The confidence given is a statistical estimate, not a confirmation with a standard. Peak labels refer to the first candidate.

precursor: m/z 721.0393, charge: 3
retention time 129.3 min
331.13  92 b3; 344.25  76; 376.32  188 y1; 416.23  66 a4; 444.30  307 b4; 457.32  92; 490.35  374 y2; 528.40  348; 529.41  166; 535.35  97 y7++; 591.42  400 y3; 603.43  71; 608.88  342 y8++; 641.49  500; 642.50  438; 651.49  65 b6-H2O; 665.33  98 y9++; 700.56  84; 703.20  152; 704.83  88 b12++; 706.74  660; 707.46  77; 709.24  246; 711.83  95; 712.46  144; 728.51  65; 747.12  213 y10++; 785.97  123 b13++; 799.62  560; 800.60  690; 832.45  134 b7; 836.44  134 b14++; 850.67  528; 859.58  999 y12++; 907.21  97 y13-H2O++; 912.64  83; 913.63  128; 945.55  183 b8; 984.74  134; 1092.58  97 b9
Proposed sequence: TTQIPQYLFEEGYTNK[TMT6plex]
ID confidence: 99%
Also possible: n/a
Modifications: a TMT 6/10/11-plex tag on K16; Molecular formula: C96[13C]4H150N21[15N]O31; Calculated mass: 2160.0942 Da; Mass error: +0.9 ppm; Bonds covered: 10 of 15; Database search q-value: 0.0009; Measured neutral mass: 2160.096 Da

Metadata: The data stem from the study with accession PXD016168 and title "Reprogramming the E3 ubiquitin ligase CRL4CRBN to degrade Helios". The origin of the sample is Homo sapiens. Recorded for this sample: run type: fraction series; strain: Jurkat; material: cells; health: T-cell acute lymphoblastic leukemia cell line; time: 4 hours; tmt channels: vehicle (DMSO) x3, ALV1 1 µM, ALV2 1 µM; fraction: 23. Digestion: trypsin. Measured on Orbitrap Fusion Lumos (CID). Fragments were measured at unit resolution, so match them within 0.5 m/z.